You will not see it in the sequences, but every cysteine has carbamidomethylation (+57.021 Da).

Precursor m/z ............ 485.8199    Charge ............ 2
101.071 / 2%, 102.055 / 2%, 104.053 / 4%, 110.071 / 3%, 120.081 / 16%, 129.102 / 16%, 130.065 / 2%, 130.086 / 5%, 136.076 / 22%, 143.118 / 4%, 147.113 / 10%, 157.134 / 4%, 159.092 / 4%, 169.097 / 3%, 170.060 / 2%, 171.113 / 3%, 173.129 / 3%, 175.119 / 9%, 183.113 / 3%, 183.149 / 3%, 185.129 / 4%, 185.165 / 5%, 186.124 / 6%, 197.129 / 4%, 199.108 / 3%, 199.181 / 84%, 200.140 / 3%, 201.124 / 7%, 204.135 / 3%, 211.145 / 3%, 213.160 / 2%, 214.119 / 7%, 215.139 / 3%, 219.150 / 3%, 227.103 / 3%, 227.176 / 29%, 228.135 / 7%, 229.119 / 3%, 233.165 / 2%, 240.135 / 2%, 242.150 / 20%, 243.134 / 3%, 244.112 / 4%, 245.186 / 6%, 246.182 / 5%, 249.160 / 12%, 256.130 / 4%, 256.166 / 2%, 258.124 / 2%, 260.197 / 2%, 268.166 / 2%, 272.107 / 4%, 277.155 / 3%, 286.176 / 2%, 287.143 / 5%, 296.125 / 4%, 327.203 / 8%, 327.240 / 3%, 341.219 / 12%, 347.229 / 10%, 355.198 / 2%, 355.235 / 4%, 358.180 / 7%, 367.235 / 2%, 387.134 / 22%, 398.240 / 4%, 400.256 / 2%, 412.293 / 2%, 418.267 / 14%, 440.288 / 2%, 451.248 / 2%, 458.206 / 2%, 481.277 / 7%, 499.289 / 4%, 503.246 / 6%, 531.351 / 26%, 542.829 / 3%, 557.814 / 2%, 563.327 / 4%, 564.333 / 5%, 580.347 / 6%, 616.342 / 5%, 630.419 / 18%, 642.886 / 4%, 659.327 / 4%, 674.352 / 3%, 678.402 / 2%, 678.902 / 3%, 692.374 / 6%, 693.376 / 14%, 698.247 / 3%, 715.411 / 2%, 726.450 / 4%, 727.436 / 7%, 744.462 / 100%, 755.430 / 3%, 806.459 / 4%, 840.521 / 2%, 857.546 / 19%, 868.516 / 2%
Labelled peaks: 744.462 y7 | 199.181 a2 | 227.176 b2 | 531.351 y5 | 857.546 y8 | 630.419 y6 | 129.102 y1-H2O | 418.267 y4 | 341.219 b3 | 147.113 y1 | 347.229 y3 | 327.203 internal-LNV | 228.135 internal-LN | 727.436 y7-NH3 | 201.124 y4-NH3^2 | 214.119 internal-NV | 186.124 internal-NV-CO | 130.086 y1-NH3 | 185.165 internal-VL-CO | 246.182 y2 | 398.240 internal-NVLA | 185.129 internal-LA | 726.450 y7-H2O | 157.134 internal-LA-CO | 200.140 internal-LN-CO | 412.293 a4 | 440.288 b4 | 213.160 internal-VL | 268.166 internal-LAT-H2O | 840.521 y8-NH3 | 400.256 y4-H2O | 286.176 internal-LAT
Putative peptide: LLNVLATVK, almost certain, 99%
Modifications: none | Elemental formula: C45H83N11O12 | Calculated mass: 969.6223 Da | Precursor mass error: +3.1 ppm | Share of listed intensity explained: 57% | Cleavages seen: 8 of 8 | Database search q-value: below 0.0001 | Residues the ladder does not order: none

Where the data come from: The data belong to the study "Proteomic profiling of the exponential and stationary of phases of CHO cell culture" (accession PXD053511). The origin of the sample is Cricetulus griseus. The sample: strain: CHO-K1GS (non-antibody producing); material: cell pellet; medium: CD FortiCHO with 4 mM L-glutamine; treatment: cycloheximide before harvest; dose: 100 µg/ml for 5 min; time: 96 h (exponential phase). The digestion used trypsin. How were the spectra acquired? On Orbitrap Eclipse, using HCD.